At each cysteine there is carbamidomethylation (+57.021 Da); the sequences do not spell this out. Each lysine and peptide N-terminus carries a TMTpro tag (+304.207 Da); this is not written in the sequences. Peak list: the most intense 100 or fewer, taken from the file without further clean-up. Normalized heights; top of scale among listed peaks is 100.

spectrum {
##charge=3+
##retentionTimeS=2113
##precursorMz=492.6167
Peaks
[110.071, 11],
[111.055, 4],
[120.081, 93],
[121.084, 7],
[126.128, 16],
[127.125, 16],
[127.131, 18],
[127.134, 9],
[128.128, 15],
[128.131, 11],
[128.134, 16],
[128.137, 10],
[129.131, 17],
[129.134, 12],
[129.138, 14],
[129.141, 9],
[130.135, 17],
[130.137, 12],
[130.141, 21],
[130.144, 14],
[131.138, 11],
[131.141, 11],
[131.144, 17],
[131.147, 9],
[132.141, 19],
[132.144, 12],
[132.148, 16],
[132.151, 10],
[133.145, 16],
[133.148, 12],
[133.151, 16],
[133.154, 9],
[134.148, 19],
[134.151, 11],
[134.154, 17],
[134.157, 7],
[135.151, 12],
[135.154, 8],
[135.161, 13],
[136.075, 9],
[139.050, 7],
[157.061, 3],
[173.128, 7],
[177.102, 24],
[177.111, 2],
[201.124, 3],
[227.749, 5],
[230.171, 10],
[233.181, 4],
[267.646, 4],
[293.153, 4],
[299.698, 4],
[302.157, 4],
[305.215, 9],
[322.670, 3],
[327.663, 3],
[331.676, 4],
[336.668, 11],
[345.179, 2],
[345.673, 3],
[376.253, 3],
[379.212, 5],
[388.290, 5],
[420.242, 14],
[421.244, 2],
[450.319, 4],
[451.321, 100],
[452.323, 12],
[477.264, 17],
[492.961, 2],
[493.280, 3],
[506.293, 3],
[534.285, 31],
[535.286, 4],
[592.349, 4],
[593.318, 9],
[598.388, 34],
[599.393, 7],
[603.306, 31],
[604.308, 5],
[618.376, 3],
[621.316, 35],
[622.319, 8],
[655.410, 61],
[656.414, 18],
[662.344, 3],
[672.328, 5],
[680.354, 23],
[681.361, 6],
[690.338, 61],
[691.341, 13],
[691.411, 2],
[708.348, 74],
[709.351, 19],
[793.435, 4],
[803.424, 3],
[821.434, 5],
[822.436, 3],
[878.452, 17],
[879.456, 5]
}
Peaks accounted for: {"451.32": "y1 +K", "598.39": "y2 +F", "299.70": "y2++", "655.41": "y3 +G", "420.24": "b1 +D", "477.26": "b2 +G", "534.29": "b3 +G", "621.32": "b4 +S", "708.35": "b5 +S", "821.43": "b6 +L", "878.45": "b7 +G", "603.31": "b4-H2O", "690.34": "b5-H2O", "803.42": "b6-H2O", "506.29": "a3", "593.32": "a4", "680.35": "a5", "793.44": "a6", "173.13": "int SL-CO", "201.12": "int SL", "345.18": "int GSSL", "120.08": "Imm-F", "305.22": "whole tag", "126.13": "reporter ion", "127.13": "reporter ion", "127.13": "reporter ion", "127.13": "reporter ion", "128.13": "reporter ion", "128.13": "reporter ion", "128.13": "reporter ion", "128.14": "reporter ion", "129.13": "reporter ion", "129.13": "reporter ion", "129.14": "reporter ion", "129.14": "reporter ion", "130.14": "reporter ion", "130.14": "reporter ion", "130.14": "reporter ion", "130.14": "reporter ion", "131.14": "reporter ion", "131.14": "reporter ion", "131.14": "reporter ion", "131.15": "reporter ion", "132.14": "reporter ion", "132.14": "reporter ion", "132.15": "reporter ion", "132.15": "reporter ion", "133.15": "reporter ion", "133.15": "reporter ion", "133.15": "reporter ion", "133.15": "reporter ion", "134.15": "reporter ion", "134.15": "reporter ion", "134.15": "reporter ion", "134.16": "reporter ion", "135.15": "reporter ion", "135.15": "reporter ion", "135.16": "reporter ion", "121.08": "Imm-F isotope", "421.24": "b1 isotope", "452.32": "y1 isotope", "535.29": "b3 isotope", "599.39": "y2 isotope", "604.31": "b4-H2O isotope", "622.32": "b4 isotope", "656.41": "y3 isotope", "681.36": "a5 isotope", "691.34": "b5-H2O isotope", "709.35": "b5 isotope", "822.44": "b6 isotope", "879.46": "b7 isotope"}
Top hit: DGGSSLGFK (prob. 0.99)
Modifications: only the fixed ones | Formula: C53[13C]14H108N12[15N]4O20 | Intensity explained: 89% | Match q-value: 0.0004 | Organism: Homo sapiens

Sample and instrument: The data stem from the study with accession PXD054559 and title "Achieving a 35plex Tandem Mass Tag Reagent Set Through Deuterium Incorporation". Biological source: Homo sapiens. Peptides were generated by digestion with trypsin. Note that fragmentation was by HCD.